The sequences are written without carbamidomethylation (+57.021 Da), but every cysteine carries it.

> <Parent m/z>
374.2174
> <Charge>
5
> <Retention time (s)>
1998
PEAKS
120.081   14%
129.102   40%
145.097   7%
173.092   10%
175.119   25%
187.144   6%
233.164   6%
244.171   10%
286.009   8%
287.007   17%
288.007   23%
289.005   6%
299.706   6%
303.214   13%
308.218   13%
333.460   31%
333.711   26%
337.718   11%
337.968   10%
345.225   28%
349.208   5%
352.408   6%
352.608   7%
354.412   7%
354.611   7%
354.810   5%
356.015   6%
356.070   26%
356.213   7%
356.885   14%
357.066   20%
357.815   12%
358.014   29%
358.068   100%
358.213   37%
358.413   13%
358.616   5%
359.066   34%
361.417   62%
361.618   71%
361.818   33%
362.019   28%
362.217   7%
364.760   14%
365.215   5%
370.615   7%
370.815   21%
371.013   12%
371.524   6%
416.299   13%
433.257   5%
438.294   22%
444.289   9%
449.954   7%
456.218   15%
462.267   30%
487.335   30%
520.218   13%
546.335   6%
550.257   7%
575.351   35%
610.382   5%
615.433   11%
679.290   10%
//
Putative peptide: M(+15.99)RTDKKSEFLKALKR (prob. 0.99)
Chemical formula: C81H143N25O23S
Intensity explained: 40%
From protein: Vasculin (GPBP1, Q86WP2)
Protein's organism: Homo sapiens
Annotation:
y1	175.119
y2	303.214
y3	416.299
y4	487.335
y4(2+)	244.171
y5	615.433
y5(2+)	308.218
y6(2+)	364.760
y7(2+)	438.294
y9(2+)	546.335
y10(2+)	610.382
y11(3+)	449.954
b4	520.218
y5-NH3(2+)	299.706
b4-CH4SO	456.218
parent-CH4SO(5+)	361.417
parent-H2O(5+)	370.615
parent-NH3(5+)	370.815
imm. F	120.081
parent-CH4SO(5+) iso1	361.618
parent-CH4SO(5+) iso2	361.818
parent-CH4SO(5+) iso3	362.019
parent-NH3(5+) iso1	371.013

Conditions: Sample source (organism): Homo sapiens. The protein sample was treated with trypsin for digestion. Fragmentation by HCD.